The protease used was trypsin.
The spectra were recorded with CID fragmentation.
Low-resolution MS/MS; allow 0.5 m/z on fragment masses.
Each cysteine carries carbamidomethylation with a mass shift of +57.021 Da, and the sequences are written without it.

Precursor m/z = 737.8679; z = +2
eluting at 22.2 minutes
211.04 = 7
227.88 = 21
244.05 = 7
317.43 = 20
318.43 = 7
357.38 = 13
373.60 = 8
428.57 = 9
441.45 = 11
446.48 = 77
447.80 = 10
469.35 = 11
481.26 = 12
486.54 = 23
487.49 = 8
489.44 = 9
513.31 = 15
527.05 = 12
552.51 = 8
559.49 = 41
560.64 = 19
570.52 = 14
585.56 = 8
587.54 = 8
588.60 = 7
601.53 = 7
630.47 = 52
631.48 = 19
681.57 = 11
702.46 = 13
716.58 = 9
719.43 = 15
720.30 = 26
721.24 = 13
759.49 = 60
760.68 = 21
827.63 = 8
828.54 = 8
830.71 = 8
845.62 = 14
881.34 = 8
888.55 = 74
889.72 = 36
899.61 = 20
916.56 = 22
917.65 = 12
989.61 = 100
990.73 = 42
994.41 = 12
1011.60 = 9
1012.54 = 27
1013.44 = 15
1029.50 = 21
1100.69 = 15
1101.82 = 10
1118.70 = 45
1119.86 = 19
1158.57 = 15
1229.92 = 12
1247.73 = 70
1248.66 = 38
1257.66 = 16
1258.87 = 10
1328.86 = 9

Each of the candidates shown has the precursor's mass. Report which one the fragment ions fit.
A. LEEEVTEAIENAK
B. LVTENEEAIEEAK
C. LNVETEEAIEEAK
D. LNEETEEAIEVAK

The peptide is LNEETEEAIEVAK (D). Counting the matched b and y ions gives 6 for A, 4 for B, 5 for C and 21 for D.

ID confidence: high
Annotated peaks: 317.43 [y3] | 357.38 [b3] | 446.48 [y4] | 469.35 [b4-NH3] | 559.49 [y5] | 560.64 [y5 isotope] | 587.54 [b5] | 630.47 [y6] | 631.48 [y6 isotope] | 681.57 [y12 2+] | 759.49 [y7] | 760.68 [y7 isotope] | 827.63 [b7-H2O] | 888.55 [y8] | 889.72 [y8 isotope] | 916.56 [b8] | 917.65 [b8 isotope] | 989.61 [y9] | 990.73 [y9 isotope] | 1011.60 [b9-H2O] | 1012.54 [b9-NH3] | 1013.44 [b9-NH3 isotope] | 1029.50 [b9] | 1100.69 [y10-H2O] | 1101.82 [y10-H2O isotope] | 1118.70 [y10] | 1119.86 [y10 isotope] | 1158.57 [b10] | 1247.73 [y11] | 1248.66 [y11 isotope] | 1257.66 [b11] | 1328.86 [b12]